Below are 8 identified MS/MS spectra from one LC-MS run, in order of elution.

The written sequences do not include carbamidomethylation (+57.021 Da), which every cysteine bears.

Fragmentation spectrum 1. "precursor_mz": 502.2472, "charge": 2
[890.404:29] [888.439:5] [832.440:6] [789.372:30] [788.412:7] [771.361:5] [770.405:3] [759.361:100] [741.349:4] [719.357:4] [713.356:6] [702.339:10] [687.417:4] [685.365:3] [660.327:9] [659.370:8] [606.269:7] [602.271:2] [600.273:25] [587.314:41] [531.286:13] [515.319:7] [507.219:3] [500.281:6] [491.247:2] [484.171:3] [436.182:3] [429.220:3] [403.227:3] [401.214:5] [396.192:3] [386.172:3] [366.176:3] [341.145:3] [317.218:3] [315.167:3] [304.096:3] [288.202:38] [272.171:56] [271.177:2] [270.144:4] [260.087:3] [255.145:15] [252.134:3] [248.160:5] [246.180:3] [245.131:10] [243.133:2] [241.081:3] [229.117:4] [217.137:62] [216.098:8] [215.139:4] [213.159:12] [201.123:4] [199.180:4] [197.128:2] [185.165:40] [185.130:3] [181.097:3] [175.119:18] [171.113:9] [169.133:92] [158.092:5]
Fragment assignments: 175.119 y1, 272.171 y2, 401.214 y3, 500.281 y4, 587.314 y5, 702.339 y6, 759.361 y7, 890.404 y8, 245.131 b2, 158.092 y1-NH3, 255.145 y2-NH3, 741.349 y7-H2O, 217.137 a2, 201.123 internal VE-CO, 229.117 internal VE, 260.087 internal GDS, 304.096 internal MGD
Candidate: LMGDSVEPR (99%)
Another precursor seems to contribute: DRGGDVIEGSPTAVK (3+, m/z 500.93): 246.180 y2, 317.218 y3, 515.319 y5, 600.273 b6, 659.370 y7, 713.356 b7, 788.412 y8

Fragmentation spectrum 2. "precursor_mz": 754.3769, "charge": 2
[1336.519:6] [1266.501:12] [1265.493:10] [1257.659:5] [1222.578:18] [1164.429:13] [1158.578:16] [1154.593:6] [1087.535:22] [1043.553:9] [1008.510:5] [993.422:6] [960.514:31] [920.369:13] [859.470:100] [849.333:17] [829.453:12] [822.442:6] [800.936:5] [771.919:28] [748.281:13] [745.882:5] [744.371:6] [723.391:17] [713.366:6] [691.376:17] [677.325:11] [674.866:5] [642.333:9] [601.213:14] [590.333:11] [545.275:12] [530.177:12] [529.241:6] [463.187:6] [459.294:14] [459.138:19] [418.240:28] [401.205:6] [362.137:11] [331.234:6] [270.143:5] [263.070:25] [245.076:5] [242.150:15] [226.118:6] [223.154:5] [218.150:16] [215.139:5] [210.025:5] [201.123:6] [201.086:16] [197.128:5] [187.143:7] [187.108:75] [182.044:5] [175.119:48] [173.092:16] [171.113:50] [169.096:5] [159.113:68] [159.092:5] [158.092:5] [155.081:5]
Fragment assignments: 218.150 y2, 331.234 y3, 459.294 y5, 590.333 y6, 691.376 y7, 859.470 y9, 960.514 y10, 1222.578 y12, 187.108 b2, 401.205 b4, 201.123 y2-NH3, 1043.553 y11-CH4SO, 545.275 y11-H2O 2+, 1158.578 y12-CH4SO, 169.096 b2-H2O, 159.113 a2, 242.150 internal GAL, 270.143 internal TPA, 362.137 internal VDM(ox), 463.187 internal VDM(ox)T, 529.241 internal PATMGA
Candidate: SVVDM(ox)TPATMGALAK (99%)

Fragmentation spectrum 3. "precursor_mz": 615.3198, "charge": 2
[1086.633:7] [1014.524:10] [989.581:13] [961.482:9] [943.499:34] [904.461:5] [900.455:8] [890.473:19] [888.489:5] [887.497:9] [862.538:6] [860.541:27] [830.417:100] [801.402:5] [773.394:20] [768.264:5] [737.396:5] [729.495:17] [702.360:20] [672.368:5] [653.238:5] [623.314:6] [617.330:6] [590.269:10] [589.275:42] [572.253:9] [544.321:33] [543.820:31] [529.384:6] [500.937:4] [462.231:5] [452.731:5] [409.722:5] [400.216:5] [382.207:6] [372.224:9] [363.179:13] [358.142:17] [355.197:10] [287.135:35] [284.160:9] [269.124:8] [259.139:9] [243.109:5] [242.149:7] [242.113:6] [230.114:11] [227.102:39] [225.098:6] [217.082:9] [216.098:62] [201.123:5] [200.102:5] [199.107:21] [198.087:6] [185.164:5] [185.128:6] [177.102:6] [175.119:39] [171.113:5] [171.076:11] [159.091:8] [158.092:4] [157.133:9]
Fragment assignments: 175.119 y1, 363.179 y3, 589.275 y5, 702.360 y6, 773.394 y7, 830.417 y8, 943.499 y9, 216.098 b3, 287.135 b4, 400.216 b5, 158.092 y1-NH3, 572.253 y5-NH3, 198.087 b3-H2O, 269.124 b4-H2O, 382.207 b5-H2O, 259.139 a4, 372.224 a5, 157.133 internal AL-CO, 171.113 internal LG, 185.128 internal AL, 199.107 internal PE-CO, 200.102 internal GAA, 227.102 internal PE, 242.149 internal ALG
Candidate: SGAALGALPEGMR (99%)

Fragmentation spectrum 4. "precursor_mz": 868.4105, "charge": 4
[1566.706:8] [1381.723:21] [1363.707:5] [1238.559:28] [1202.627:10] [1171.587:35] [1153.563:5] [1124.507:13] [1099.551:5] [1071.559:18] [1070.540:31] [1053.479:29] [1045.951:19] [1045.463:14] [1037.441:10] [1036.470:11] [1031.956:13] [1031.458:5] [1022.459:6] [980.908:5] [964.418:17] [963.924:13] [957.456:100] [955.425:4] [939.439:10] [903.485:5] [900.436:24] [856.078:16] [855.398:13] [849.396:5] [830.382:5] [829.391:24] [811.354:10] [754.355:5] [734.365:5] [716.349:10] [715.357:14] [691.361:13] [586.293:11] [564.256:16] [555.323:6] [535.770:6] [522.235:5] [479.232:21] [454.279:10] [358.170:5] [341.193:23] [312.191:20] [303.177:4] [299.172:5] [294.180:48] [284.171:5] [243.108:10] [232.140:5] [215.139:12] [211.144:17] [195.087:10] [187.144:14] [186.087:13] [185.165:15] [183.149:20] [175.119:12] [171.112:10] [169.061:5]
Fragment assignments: 284.171 y2, 341.193 y3, 454.279 y4, 555.323 y5, 715.357 y6, 829.391 y7, 900.436 y8, 957.456 y9, 479.232 y9 2+, 1070.540 y10, 535.770 y10 2+, 1171.587 y11, 586.293 y11 2+, 1381.723 y13, 691.361 y13 2+, 171.112 b2, 299.172 b3, 963.924 b18 2+, 1045.463 b19 2+, 939.439 y9-H2O, 1153.563 y11-H2O, 1363.707 y13-H2O, 183.149 internal PL-CO, 186.087 internal GQ, 187.144 internal LT-CO, 195.087 internal GH, 211.144 internal PL, 215.139 internal LT, 243.108 internal GQG, 294.180 internal PLT-H2O, 312.191 internal PLT, 358.170 internal GSNV, 964.418 b18 2+ M+1
Candidate: IGQGSNVQENCVM(ox)HIDAGYPLTIGANCTIGHK (90%)

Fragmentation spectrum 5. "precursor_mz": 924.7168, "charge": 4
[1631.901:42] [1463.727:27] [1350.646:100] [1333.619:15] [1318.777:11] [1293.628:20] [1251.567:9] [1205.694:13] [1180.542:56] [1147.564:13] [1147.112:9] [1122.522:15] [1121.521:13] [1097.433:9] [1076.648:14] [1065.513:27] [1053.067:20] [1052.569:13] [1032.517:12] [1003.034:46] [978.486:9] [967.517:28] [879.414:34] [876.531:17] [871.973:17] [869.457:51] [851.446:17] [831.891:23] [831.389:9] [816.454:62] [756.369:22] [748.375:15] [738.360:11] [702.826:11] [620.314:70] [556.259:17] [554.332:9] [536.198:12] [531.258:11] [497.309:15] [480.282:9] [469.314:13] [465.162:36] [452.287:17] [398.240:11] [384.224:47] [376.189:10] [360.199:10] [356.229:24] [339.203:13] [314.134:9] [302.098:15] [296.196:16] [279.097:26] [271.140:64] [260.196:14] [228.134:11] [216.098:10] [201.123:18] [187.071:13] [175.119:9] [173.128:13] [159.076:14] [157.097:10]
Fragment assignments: 260.196 y2, 876.531 y7, 1076.648 y9, 1205.694 y10, 1318.777 y11, 1631.901 y14, 816.454 y14 2+, 967.517 y17 2+, 1003.034 y18 2+, 1052.569 y19 2+, 201.123 b2, 531.258 b5, 756.369 b8, 869.457 b9, 1032.517 b10, 1333.619 b13, 871.973 y15-NH3 2+, 296.196 b3-H2O, 738.360 b8-H2O, 851.446 b9-H2O, 173.128 a2, 302.098 internal DAD, 314.134 internal PSE, 339.203 internal GPAI, 465.162 internal YDAD, 556.259 internal PSELE, 1053.067 y19 2+ M+1
Candidate: VTIGCGPAIYDADASTVASSQPSELETVKNNFLIK (90%)

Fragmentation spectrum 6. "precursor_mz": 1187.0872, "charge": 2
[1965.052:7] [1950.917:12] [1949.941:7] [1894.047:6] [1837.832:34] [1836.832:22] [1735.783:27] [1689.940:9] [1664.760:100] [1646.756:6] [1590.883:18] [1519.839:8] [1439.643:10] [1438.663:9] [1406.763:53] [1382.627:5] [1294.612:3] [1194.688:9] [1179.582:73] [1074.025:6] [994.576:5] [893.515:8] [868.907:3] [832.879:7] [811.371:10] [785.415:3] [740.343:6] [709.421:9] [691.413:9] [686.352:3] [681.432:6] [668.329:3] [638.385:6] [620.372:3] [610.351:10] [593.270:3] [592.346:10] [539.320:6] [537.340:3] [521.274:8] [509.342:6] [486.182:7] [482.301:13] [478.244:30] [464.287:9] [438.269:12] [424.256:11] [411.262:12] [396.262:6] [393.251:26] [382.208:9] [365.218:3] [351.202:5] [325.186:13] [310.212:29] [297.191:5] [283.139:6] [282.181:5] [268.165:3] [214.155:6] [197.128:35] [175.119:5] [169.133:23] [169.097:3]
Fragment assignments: 175.119 y1, 478.244 y4, 593.270 y5, 740.343 y6, 811.371 y7, 1179.582 y11, 1294.612 y12, 1438.663 y14, 1664.760 y16, 832.879 y16 2+, 1735.783 y17, 1836.832 y18, 1949.941 y19, 325.186 b4, 424.256 b5, 537.340 b6, 638.385 b7, 709.421 b8, 1646.756 y16-H2O, 620.372 b7-H2O, 691.413 b8-H2O, 297.191 a4, 396.262 a5, 509.342 a6, 681.432 a8, 169.097 internal AP, 169.133 internal VP-CO, 197.128 internal VP, 310.212 internal PVL, 411.262 internal PVLT, 486.182 internal PEGSD, 1837.832 y18 M+1
Candidate: AGVPVLTAPEGSDPASLAFDAMTR (99%)

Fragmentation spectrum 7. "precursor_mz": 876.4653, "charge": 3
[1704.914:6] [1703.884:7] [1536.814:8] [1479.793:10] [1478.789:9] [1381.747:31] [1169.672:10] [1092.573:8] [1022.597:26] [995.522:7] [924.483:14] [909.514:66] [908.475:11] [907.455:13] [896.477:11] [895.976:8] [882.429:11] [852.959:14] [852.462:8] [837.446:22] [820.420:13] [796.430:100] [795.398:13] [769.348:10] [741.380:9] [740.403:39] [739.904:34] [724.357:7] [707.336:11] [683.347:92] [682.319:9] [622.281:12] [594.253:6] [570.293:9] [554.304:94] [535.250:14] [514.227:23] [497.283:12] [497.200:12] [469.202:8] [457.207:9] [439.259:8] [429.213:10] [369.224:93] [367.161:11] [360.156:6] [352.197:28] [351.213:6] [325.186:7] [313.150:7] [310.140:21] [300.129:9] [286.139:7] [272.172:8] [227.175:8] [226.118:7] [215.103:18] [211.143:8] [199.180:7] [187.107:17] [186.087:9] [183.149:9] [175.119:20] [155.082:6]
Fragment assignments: 175.119 y1, 272.172 y2, 369.224 y3, 497.283 y4, 554.304 y5, 683.347 y6, 796.430 y7, 909.514 y8, 1022.597 y9, 1169.672 y10, 1381.747 y12, 1478.789 y13, 739.904 y13 2+, 852.462 y16 2+, 895.976 y17 2+, 215.103 b2, 286.139 b3, 514.227 b5, 724.357 b7, 837.446 b8, 924.483 b9, 1092.573 b11, 351.213 y3-H2O, 352.197 y3-NH3, 497.200 b5-NH3, 594.253 b6-NH3, 707.336 b7-NH3, 820.420 b8-NH3, 907.455 b9-NH3, 187.107 a2, 896.477 a9, 155.082 internal GP, 183.149 internal PL-CO, 186.087 internal AN, 199.180 internal LL-CO, 211.143 internal PL, 226.118 internal QP, 227.175 internal LL, 300.129 internal ANN, 310.140 internal PPD, 313.150 internal SPAG, 325.186 internal NPL, 360.156 internal PDF, 367.161 internal GPPD, 457.207 internal PPDF, 535.250 internal PAGPPD, 570.293 internal PPDFL, 740.403 y13 2+ M+1, 852.959 y16 2+ M+1, 1479.793 y13 M+1
Candidate: DVANNPLLSPAGPPDFLLIEGQPPR (99%)

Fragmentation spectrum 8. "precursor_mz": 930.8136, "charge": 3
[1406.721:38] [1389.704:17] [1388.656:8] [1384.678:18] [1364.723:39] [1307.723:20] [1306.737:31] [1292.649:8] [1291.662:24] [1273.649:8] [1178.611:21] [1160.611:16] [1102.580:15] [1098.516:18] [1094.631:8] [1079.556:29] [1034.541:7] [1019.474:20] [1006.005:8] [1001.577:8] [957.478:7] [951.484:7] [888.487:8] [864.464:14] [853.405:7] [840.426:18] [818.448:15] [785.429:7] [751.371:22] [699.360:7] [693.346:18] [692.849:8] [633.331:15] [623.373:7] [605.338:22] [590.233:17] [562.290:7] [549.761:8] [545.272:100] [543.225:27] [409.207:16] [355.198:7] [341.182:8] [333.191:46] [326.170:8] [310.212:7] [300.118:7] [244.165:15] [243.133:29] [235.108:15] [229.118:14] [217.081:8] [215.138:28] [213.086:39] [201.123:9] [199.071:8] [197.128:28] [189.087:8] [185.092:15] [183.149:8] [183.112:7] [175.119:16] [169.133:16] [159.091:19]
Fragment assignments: 333.191 y2, 545.272 y4, 1384.678 y12, 692.849 y12 2+, 751.371 b8, 864.464 b9, 951.484 b10, 1079.556 b12, 1178.611 b13, 1406.721 b15, 1160.611 b13-H2O, 326.170 internal LDP, 543.225 internal PCGLD, 159.091 immonium W
Candidate: GSEVGAHILSGAVLDPCGLDALIPDWK (90%)

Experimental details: The study's record names Alteromonas macleodii and Ruegeria pomeroyi DSS-3. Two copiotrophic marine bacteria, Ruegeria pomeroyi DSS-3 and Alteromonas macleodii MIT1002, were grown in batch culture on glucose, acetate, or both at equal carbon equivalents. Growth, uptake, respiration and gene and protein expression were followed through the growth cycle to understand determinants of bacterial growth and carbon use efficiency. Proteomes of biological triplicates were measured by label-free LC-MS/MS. Protein extracts, tryptic digest; trap and C18 Reprosil-Gold nanoLC column, 190 min formic acid/acetonitrile gradient; Orbitrap Fusion, orbitrap MS1 at 240000 resolution, data-dependent ion-trap MS/MS, label-free. Recorded for this sample: strain: DSS-3; material: cells; medium: acetate. Proteins were subjected to digestion with trypsin. Spectra were acquired on Orbitrap Fusion.